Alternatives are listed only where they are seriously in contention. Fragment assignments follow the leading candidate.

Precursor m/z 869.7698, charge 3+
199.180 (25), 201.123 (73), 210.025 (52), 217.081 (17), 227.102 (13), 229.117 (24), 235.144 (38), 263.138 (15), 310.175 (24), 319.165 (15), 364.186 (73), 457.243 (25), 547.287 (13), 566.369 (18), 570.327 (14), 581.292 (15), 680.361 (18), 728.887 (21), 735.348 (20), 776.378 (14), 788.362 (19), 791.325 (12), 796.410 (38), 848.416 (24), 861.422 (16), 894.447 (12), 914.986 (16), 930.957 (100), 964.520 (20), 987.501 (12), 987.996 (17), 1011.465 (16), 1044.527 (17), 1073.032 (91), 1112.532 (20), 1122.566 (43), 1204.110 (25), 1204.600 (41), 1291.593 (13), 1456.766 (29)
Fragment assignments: 310.175 y2, 457.243 y3, 570.327 y4, 796.410 y12^2+, 930.957 y15^2+, 987.501 y16^2+, 1044.527 y17^2+, 1073.032 y18^2+, 1122.566 y19^2+, 201.123 b2, 364.186 b3, 229.117 int. DI, 235.144 int. YV-CO, 263.138 int. YV, 987.996 y16^2+ isotope
Sequences that fit:
#1 SIYVGNLPGDIREHEIEDIFYK, 0.90
PTMs: none
Molecular formula: C119H179N29O37
Bonds covered: 10 of 21
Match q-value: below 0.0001
Stretches of unproven order: S1-I2, P8-D10, I11-D18, Y21-K22

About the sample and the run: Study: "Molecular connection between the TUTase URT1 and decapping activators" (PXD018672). The biological material was derived from Arabidopsis thaliana. Digest: trypsin.